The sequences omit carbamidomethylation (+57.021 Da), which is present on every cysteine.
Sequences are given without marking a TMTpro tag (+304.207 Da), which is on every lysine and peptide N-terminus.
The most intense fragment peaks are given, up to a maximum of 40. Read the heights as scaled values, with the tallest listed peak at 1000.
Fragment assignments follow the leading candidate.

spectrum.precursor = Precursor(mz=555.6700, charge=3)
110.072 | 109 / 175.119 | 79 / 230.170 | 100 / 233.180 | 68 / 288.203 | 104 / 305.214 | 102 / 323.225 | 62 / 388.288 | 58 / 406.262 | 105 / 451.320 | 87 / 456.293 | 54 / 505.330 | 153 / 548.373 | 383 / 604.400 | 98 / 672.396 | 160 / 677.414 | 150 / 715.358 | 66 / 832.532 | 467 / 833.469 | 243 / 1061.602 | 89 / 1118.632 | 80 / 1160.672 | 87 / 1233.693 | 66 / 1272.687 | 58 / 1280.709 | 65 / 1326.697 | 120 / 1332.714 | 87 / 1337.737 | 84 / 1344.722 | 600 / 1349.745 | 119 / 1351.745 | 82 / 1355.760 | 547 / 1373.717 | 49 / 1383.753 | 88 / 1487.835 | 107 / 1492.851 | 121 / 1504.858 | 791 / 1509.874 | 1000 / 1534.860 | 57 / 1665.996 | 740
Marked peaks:
y1	451.320
y2	548.373
y5	832.532
y7	1061.602
y8	1160.672
b1	406.262
b2	505.330
b3	604.400
b5	833.469
intact tag	305.214
Peptide call: TVVNDAGRPK
Conf.: 0.99
Not ruled out: none found
Molecular formula: C60[13C]14H127N17[15N]4O21; Monoisotopic mass: 1663.9866 Da; Mass error: +0.9 ppm; Explained intensity: 24%; Bond coverage: 6 of 9; Protein: Heat shock cognate 71 kDa protein (LOC103051671, A0A9F2WDN5); Location: 104-113; Measured neutral mass: 1663.988 Da

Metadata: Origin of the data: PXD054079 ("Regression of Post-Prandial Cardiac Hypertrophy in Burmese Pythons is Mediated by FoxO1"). The sample originates from Python bivittatus. Recorded for this sample: material: heart ventricle tissue; mixed: pooled feeding timepoints (TMT multiplex). Cleavage enzyme: trypsin. MS/MS acquired on Q Exactive HF-X. Multiply charged fragments may be listed at their singly charged m/z, since the data were charge-deconvoluted.